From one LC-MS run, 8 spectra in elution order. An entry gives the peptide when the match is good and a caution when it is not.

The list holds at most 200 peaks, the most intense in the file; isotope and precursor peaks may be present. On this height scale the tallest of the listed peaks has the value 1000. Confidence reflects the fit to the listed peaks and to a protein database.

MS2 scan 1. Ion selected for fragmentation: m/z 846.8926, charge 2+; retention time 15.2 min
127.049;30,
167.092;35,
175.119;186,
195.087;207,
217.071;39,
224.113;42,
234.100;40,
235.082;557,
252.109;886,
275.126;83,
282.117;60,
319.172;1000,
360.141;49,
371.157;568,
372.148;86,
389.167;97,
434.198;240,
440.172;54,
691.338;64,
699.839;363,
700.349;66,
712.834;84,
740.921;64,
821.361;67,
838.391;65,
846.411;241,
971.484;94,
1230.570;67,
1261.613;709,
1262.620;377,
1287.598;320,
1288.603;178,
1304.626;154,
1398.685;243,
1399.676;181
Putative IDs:
  NHHGSAQ[Deamidated]EQLRDGSR: 35%
  NHHGSAQEQ[Deamidated]LRDGSR: 35%
Observed mass: 1691.771 Da
Peak annotations, assuming the first:
ion	m/z
int HG-CO	167.092
y1+	175.119
int HG	195.087
a2+	224.113
b2-H2O+	234.100
b2-NH3+	235.082
b2+	252.109
int HH	275.126
int HGS	282.117
y3+	319.172
b3-H2O+	371.157
b3+	389.167
y4+	434.198
y13-NH3++	712.834
y11-NH3+	1230.570
y12-NH3+	1287.598
y12-NH3+ isotope	1288.603
y12+	1304.626

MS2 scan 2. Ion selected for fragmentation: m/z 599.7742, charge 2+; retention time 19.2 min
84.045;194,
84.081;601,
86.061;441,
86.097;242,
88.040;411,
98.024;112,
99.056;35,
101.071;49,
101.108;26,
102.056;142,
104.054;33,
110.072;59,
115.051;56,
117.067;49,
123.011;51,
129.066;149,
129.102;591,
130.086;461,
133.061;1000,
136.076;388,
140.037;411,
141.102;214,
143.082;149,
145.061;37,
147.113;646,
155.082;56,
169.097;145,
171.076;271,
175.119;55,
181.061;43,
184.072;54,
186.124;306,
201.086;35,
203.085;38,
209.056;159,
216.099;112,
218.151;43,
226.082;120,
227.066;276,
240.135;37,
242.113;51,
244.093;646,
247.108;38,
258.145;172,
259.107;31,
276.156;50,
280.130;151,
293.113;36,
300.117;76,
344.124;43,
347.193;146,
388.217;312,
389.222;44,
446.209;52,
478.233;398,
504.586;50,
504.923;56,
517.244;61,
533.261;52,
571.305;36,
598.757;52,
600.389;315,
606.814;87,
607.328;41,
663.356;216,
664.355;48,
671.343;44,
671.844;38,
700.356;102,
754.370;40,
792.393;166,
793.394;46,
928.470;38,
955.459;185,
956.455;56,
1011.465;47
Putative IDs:
  DQYEK[Carbamidomethyl]MAEK: 70%
Observed mass: 1197.534 Da
Peak annotations:
ion	m/z
imm E-H2O	84.045
imm K-NH3	84.081
a1+	88.040
imm Q	101.071
imm K	101.108
imm E	102.056
imm M	104.054
y1-H2O+	129.102
y1-NH3+	130.086
imm Y	136.076
y1+	147.113
a2+	216.099
b2-H2O+	226.082
b2-NH3+	227.066
b2+	244.093
y2-H2O+	258.145
y2+	276.156
y3+	347.193
int EK[Carbamidomethyl]M	446.209
y4+	478.233
int EK[Carbamidomethyl]MA	517.244
y8-H2O++	533.261
y5+	663.356
y5+ isotope	664.355
y6+	792.393
y6+ isotope	793.394
y7+	955.459
y7+ isotope	956.455

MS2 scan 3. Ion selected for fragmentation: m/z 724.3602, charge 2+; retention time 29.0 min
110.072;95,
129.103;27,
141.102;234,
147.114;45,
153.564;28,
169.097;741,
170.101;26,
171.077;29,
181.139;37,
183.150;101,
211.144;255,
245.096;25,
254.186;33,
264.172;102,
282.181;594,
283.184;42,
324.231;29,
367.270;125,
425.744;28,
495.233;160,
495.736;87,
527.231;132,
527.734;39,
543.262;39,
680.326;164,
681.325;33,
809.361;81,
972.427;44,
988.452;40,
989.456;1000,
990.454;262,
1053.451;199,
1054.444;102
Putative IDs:
  APLIPM[Oxidation]EHC[Carbamidomethyl]TTR[Label:13C(6)]: 75%
  APLIP[Oxidation]MEHC[Carbamidomethyl]TTR[Label:13C(6)]: 20%
Observed mass: 1446.706 Da
Peak annotations, assuming the first:
ion	m/z
imm H	110.072
a2+	141.102
b2+	169.097
b2+ isotope	170.101
y1+	181.139
int PL-CO	183.150
int PL	211.144
int PM[Oxidation]	245.096
a3+	254.186
b3-H2O+	264.172
b3+	282.181
b3+ isotope	283.184
y8-CH4SO++	495.233
y8-CH4SO++ isotope	495.736
y8++	527.231
y8++ isotope	527.734
y4+	543.262
y5+	680.326
y5+ isotope	681.325
y6+	809.361
y8-CH4SO+	989.456
y8-CH4SO+ isotope	990.454
y8+	1053.451

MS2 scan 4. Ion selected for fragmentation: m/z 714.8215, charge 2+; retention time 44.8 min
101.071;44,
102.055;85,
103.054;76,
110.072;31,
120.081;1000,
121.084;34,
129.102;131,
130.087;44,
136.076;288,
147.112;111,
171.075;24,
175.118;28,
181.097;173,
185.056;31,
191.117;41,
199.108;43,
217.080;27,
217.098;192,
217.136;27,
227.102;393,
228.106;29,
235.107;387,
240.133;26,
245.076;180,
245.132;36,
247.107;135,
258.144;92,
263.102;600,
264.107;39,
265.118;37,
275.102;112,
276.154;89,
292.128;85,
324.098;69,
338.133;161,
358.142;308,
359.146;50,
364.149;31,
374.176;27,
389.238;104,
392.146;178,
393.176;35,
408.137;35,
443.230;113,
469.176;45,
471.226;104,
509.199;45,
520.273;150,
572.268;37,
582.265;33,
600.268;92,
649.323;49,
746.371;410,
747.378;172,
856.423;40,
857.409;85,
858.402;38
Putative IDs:
  FDEYQPEMLEK: 99%
Mods: none | Calculated mass: 1427.6279 Da | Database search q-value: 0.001 | Observed mass: 1427.628 Da
Peak annotations:
ion	m/z
imm Q	101.071
imm E	102.055
imm F	120.081
imm F isotope	121.084
y1-H2O+	129.102
y1-NH3+	130.087
imm Y	136.076
y1+	147.112
int PE-CO	199.108
int DE-CO	217.080
int ML-CO	217.136
int PE	227.102
int PE isotope	228.106
a2+	235.107
int DE	245.076
int ML	245.132
y2-H2O+	258.144
b2+	263.102
b2+ isotope	264.107
y2+	276.154
int YQ	292.128
int PEM	358.142
int PEM isotope	359.146
a3+	364.149
int EML	374.176
y3+	389.238
b3+	392.146
int DEY	408.137
int PEML	471.226
y4+	520.273
int PEMLE	600.268
y5+	649.323
y6+	746.371
y6+ isotope	747.378
y7-H2O+	856.423
y7-NH3+	857.409

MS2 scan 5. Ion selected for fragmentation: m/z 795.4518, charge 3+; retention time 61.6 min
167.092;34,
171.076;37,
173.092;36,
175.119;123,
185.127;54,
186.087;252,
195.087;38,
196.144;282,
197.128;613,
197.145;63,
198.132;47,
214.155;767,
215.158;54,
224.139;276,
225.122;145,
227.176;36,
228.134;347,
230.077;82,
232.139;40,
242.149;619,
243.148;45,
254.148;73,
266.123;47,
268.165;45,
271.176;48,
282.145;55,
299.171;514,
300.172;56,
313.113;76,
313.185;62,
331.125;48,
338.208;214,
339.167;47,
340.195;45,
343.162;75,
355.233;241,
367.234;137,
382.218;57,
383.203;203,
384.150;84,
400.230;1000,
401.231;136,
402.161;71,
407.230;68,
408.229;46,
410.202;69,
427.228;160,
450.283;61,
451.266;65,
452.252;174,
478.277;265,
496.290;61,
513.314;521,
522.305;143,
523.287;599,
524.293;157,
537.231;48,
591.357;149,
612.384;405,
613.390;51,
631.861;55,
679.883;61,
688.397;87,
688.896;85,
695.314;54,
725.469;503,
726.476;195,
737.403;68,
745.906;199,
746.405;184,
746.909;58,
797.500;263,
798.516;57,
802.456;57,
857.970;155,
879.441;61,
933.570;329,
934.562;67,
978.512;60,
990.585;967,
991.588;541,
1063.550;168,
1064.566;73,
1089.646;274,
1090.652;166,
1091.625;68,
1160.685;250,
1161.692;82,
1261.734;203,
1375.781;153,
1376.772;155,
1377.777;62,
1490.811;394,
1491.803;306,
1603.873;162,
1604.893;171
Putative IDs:
  QLINALQIN[Deamidated]NTAVGHALVLPAGR: 85%
Mods: deamidation on N9 | Calculated mass: 2383.3336 Da | Observed mass: 2383.334 Da
Peak annotations:
ion	m/z
int GH-CO	167.092
int TA	173.092
y1+	175.119
int AL	185.127
int NA	186.087
int GH	195.087
a2+	214.155
a2+ isotope	215.158
b2-H2O+	224.139
b2-NH3+	225.122
int LI	227.176
int IN	228.134
int N[Deamidated]N	230.077
y2+	232.139
b2+	242.149
int GHA	266.123
int INA	299.171
int INA isotope	300.172
int N[Deamidated]NT-H2O	313.113
int ALQ	313.185
int N[Deamidated]NT	331.125
b3-NH3+	338.208
int IN[Deamidated]N	343.162
b3+	355.233
y4-H2O+	382.218
y4-NH3+	383.203
y4+	400.230
y4+ isotope	401.231
int N[Deamidated]NTA	402.161
int NALQ	427.228
b4-H2O+	451.266
b4-NH3+	452.252
y5-NH3+	496.290
y5+	513.314
b5-H2O+	522.305
b5-NH3+	523.287
b5-NH3+ isotope	524.293
y6+	612.384
y6+ isotope	613.390
y14-NH3++	679.883
y14++	688.397
y14++ isotope	688.896
y7+	725.469
y7+ isotope	726.476
y15-NH3++	737.403
y15++	745.906
y15++ isotope	746.405
y15++ 2nd isotope	746.909
y16++	802.456
y17-NH3++	857.970
y9+	933.570
y10+	990.585
y10+ isotope	991.588
y11+	1089.646
y11+ isotope	1090.652
y12+	1160.685
y12+ isotope	1161.692
y13+	1261.734
y14+	1375.781
b13-H2O+	1376.772
b13-H2O+ isotope	1377.777
y15+	1490.811
y15+ isotope	1491.803
y16+	1603.873

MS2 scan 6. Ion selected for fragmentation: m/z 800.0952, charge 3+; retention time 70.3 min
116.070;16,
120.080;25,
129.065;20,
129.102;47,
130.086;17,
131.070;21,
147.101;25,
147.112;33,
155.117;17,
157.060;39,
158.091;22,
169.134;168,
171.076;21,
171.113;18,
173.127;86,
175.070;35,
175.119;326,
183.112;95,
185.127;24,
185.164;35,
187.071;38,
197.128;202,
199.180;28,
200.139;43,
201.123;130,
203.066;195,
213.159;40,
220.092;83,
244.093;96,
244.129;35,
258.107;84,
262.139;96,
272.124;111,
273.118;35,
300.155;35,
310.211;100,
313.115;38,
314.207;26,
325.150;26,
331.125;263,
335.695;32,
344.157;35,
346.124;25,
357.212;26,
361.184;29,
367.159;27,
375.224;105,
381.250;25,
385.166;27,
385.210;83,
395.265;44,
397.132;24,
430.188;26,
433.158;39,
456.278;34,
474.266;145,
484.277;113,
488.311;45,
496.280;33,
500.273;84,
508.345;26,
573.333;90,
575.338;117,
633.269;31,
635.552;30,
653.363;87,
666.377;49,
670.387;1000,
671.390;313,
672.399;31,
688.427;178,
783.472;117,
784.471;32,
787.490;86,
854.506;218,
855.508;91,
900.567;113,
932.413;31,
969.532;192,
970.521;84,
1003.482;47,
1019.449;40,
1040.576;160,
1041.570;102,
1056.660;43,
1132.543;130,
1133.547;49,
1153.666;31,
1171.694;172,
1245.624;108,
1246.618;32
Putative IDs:
  LSSTDELKEELIADALPVLADR: 99%
Mods: none | Calculated mass: 2397.2639 Da | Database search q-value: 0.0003 | Observed mass: 2397.264 Da
Peak annotations:
ion	m/z
int SS-H2O	157.060
y1-NH3+	158.091
int PV-CO	169.134
a2+	173.127
int SS	175.070
y1+	175.119
b2-H2O+	183.112
int IA	185.127
int VL-CO	185.164
int AD	187.071
int PV	197.128
b2+	201.123
int VL	213.159
int ADA	258.107
y2-NH3+	273.118
int IAD	300.155
int LPV	310.211
y6++	335.695
y3-NH3+	344.157
int TDE	346.124
y3+	361.184
int ALPV	381.250
int STDE	433.158
y4+	474.266
int ELKE	500.273
y5+	573.333
b6+	633.269
y6-NH3+	653.363
y6+	670.387
y6+ isotope	671.390
y6+ 2nd isotope	672.399
y7+	783.472
y7+ isotope	784.471
y8+	854.506
y8+ isotope	855.508
y9+	969.532
b9+	1003.482
y10+	1040.576
b10+	1132.543
b10+ isotope	1133.547
y11+	1153.666
b11+	1245.624
b11+ isotope	1246.618

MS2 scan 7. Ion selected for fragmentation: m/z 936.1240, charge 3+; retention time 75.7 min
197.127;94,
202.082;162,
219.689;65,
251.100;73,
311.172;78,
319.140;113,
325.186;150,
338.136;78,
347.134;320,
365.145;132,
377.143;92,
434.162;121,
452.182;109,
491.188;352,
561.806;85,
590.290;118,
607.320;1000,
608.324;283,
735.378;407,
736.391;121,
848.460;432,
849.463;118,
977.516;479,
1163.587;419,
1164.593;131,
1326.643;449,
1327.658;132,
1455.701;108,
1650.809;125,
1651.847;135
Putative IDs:
  [Carbamyl]-ASYSGVSLFSNPVQYWEIQPSTFR: 40%
Observed mass: 2805.350 Da
Peak annotations:
ion	m/z
int PV	197.127
b2+	202.082
int NPV	311.172
int PVQ	325.186
int SYS	338.136
b3-H2O+	347.134
b3+	365.145
b4-H2O+	434.162
b4+	452.182
b5-H2O+	491.188
y5-NH3+	590.290
y5+	607.320
y5+ isotope	608.324
y6+	735.378
y7+	848.460
y7+ isotope	849.463
y8+	977.516
y9+	1163.587
y9+ isotope	1164.593
y10+	1326.643
y13+	1650.809

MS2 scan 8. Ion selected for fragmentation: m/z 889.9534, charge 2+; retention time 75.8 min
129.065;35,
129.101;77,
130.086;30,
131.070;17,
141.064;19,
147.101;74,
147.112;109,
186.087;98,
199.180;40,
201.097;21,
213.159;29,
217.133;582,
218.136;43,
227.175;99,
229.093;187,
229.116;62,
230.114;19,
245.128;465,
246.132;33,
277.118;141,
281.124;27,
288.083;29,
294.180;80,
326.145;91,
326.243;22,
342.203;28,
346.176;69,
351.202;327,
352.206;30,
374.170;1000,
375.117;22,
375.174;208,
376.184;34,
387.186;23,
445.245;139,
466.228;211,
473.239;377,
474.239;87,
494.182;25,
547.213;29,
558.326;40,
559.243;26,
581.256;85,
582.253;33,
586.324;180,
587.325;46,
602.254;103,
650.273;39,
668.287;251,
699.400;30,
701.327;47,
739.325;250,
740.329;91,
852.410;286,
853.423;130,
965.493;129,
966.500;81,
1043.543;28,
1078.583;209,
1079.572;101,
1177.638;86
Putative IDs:
  [Carbamyl]-GQPFEVLIIASDDGFK: 90%
Mods: carbamylation on the N-terminus | Calculated mass: 1777.8887 Da | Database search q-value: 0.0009 | Observed mass: 1777.892 Da
Peak annotations:
ion	m/z
y1-H2O+	129.101
y1-NH3+	130.086
y1+	147.112
a2+	201.097
b2+	229.093
int DDG	288.083
y2+	294.180
b3+	326.145
int VLI	326.243
int EVL	342.203
y3+	351.202
y3+ isotope	352.206
int PFE	374.170
int SDDG	375.117
int PFE isotope	375.174
int FEV	376.184
int IASD	387.186
y4+	466.228
int PFEV	473.239
int PFEV isotope	474.239
y5+	581.256
int PFEVL	586.324
int PFEVL isotope	587.325
b5+	602.254
y6-H2O+	650.273
y6+	668.287
b6+	701.327
y7+	739.325
y7+ isotope	740.329
y8+	852.410
y9+	965.493
y9+ isotope	966.500
y10+	1078.583
y11+	1177.638

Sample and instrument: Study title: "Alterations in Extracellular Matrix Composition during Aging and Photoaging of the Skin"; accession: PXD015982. Source species: Homo sapiens. Recorded for this sample: material: skin, hip. Protease: trypsin. Which instrument? LTQ Orbitrap Velos.